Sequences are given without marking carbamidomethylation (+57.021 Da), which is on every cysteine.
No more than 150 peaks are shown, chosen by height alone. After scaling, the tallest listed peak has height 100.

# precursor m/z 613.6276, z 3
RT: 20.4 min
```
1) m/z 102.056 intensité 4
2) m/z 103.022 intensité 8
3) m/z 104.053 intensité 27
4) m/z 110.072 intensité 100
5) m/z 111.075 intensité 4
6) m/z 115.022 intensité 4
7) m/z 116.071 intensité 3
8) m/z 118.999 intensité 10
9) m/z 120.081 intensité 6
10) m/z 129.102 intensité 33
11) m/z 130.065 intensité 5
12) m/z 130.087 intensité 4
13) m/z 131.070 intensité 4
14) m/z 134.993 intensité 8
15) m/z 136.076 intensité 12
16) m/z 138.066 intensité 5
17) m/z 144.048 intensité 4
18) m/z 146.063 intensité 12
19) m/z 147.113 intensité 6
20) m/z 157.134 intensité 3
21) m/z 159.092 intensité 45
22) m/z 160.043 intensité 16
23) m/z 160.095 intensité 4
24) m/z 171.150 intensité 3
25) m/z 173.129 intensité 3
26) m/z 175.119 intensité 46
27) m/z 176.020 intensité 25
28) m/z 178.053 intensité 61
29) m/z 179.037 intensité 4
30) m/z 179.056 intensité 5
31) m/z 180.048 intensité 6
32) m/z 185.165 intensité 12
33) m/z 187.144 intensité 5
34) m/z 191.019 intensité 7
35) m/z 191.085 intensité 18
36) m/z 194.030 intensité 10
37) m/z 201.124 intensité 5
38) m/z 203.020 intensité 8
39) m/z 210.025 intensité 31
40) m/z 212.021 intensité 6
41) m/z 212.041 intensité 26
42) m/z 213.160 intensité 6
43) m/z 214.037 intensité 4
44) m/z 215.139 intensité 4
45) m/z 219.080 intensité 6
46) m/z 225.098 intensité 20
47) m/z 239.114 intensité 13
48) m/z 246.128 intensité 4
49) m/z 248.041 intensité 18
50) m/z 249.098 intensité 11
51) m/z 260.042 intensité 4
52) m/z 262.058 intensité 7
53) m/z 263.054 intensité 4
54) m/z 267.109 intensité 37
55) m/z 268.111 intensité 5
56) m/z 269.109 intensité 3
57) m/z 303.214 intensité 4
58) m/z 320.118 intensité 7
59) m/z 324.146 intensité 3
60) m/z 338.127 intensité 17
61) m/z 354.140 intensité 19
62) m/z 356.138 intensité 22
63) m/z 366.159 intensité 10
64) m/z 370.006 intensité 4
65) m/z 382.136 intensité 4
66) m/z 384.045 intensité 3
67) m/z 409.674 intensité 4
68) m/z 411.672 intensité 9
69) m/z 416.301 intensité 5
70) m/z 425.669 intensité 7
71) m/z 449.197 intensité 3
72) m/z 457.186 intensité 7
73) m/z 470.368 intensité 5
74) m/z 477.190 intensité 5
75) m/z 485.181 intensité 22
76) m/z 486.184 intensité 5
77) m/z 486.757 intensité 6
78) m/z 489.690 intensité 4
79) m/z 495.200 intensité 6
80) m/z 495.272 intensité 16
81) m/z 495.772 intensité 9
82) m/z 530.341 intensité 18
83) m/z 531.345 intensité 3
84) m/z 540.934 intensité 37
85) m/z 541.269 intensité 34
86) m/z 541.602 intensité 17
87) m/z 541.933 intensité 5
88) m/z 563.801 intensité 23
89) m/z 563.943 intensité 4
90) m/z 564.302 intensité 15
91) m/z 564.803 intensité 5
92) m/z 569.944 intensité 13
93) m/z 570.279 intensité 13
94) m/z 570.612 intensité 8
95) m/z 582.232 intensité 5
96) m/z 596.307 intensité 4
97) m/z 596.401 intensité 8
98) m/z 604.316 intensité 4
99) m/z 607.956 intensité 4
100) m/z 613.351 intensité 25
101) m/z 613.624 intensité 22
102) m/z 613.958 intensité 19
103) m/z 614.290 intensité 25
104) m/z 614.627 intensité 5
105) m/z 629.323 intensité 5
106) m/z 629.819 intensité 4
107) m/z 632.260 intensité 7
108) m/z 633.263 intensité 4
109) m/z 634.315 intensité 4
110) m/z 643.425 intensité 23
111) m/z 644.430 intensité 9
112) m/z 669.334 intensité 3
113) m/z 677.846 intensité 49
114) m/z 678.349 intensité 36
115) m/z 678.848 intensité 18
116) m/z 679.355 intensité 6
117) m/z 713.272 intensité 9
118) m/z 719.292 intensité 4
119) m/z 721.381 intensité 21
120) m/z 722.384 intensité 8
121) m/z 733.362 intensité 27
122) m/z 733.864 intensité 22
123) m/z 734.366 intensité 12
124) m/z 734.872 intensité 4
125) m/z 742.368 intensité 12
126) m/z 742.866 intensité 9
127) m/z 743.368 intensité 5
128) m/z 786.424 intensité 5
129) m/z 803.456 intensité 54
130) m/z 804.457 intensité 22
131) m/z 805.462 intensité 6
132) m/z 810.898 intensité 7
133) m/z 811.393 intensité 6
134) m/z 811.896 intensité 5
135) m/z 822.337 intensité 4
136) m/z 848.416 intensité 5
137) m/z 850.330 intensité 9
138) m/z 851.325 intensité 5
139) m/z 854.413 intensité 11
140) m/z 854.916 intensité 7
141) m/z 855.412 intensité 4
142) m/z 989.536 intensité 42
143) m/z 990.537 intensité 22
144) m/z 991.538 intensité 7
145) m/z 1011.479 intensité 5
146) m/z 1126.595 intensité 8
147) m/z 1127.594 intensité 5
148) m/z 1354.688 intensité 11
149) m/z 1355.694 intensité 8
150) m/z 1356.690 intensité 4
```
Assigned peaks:
y1 +R 175.119
y2 +K 303.214
y3 +L 416.301
y4 +N 530.341
y5 +L 643.425
y6 +C 803.456
y7 +W 989.536
y7++ 495.272
y8 +H 1126.595
y8++ 563.801
y9++ +M 629.323
y10 +P 1354.688
y10++ 677.846
y11++ +E 742.368
y12++ +H 810.898
y12+++ 540.934
y13++ +S 854.413
y13+++ 569.944
b2 +MS 219.080
b3 +H 356.138
b4 +E 485.181
b5 +P 582.232
b6 +M 713.272
b7 +H 850.330
b7++ 425.669
y6-NH3 786.424
y7-NH3++ 486.757
y10-NH3++ 669.334
y11-H2O++ 733.362
b3-H2O 338.127
a2 191.085
a4 457.186
a7 822.337
p+++ 613.624
internal SH 225.098
internal HE-CO 239.114
internal HE-H2O 249.098
internal HE 267.109
internal MH 269.109
internal HW 324.146
internal SHE 354.140
internal PMH 366.159
internal HEPM 495.200
imm E 102.056
imm M 104.053
imm H 110.072
imm W 159.092
imm H isotope 111.075
imm W isotope 160.095
internal HE isotope 268.111
b4 isotope 486.184
y7++ isotope 495.772
y4 isotope 531.345
y12+++ isotope 541.269
y12+++ 2nd isotope 541.602
y12+++ 3rd isotope 541.933
y8++ isotope 564.302
y8++ 2nd isotope 564.803
y13+++ isotope 570.279
y13+++ 2nd isotope 570.612
p+++ isotope 613.958
p+++ 2nd isotope 614.290
p+++ 3rd isotope 614.627
y9++ isotope 629.819
y5 isotope 644.430
y10++ isotope 678.349
y10++ 2nd isotope 678.848
y10++ 3rd isotope 679.355
y11-H2O++ isotope 733.864
y11-H2O++ 2nd isotope 734.366
y11-H2O++ 3rd isotope 734.872
y11++ isotope 742.866
y11++ 2nd isotope 743.368
y6 isotope 804.457
y6 2nd isotope 805.462
y12++ isotope 811.393
y12++ 2nd isotope 811.896
y13++ isotope 854.916
y13++ 2nd isotope 855.412
y7 isotope 990.537
y7 2nd isotope 991.538
y8 isotope 1127.594
y10 isotope 1355.694
y10 2nd isotope 1356.690
Call: MSHEPMHWCLNLKR - firm, 99%
Chemical formula: C79H123N25O20S3
Calculated monoisotopic mass: 1837.8538 Da
Explained intensity: 69%
Species: Mus musculus
Precursor neutral mass: 1837.861 Da
Residues the ladder does not order: none

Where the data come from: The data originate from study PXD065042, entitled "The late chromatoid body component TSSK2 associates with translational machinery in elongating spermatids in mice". Taxonomy: Mus musculus. Recorded for this sample: strain: C57BL/6; material: testis lysate; treatment: anti-TSSK2 immunoprecipitation; extract: co-immunoprecipitation on Protein G beads. The digesting enzyme was trypsin. Recorded with HCD fragmentation (instrument: Q Exactive HF).